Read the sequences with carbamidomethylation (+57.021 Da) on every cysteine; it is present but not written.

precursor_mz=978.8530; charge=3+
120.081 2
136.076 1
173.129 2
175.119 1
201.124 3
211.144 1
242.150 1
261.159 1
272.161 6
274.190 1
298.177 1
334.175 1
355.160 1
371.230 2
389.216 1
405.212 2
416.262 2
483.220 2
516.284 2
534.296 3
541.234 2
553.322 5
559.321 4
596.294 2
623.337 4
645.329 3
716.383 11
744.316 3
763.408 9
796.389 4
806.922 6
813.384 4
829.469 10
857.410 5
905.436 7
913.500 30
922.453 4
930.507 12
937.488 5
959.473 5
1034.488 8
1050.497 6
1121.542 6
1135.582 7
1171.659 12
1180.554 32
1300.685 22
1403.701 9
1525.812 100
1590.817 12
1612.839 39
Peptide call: SLAVYIQFLDTASPQEQLTLYHQLR, probability 0.99
Elemental formula: C134H208N34O40; Theoretical neutral mass: 2933.5287 Da; Precursor error: +2.9 ppm; Intensity explained: 70%; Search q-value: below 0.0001; Source protein: Coatomer epsilon subunit protein (BN1205_104190, B9QJQ8); Position in protein: 76-100; Protein's organism: Toxoplasma gondii; Neutral mass: 2933.537 Da
Peak annotations: 120.081 -> imm F; 136.076 -> imm Y; 173.129 -> a2; 175.119 -> y1; 201.124 -> b2; 242.150 -> internal-IQ; 261.159 -> internal-FL; 272.161 -> b3; 334.175 -> internal-AVY; 355.160 -> internal-PQE; 371.230 -> b4; 389.216 -> internal-IQF; 405.212 -> internal-YIQ; 416.262 -> y3; 483.220 -> internal-PQEQ; 516.284 -> b5-H2O; 534.296 -> b5; 553.322 -> y4; 716.383 -> y5; 763.408 -> y12²⁺; 806.922 -> y13²⁺; 829.469 -> y6; 913.500 -> y7-NH3; 930.507 -> y7; 1135.582 -> y19-H2O²⁺; 1171.659 -> y9; 1300.685 -> y10; 1525.812 -> y12; 1612.839 -> y13

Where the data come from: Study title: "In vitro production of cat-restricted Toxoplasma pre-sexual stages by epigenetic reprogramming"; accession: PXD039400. The study covers Homo sapiens and Toxoplasma gondii RH. Proteolysis was carried out with trypsin. The mass spectrometer used for acquisition was Q Exactive HF.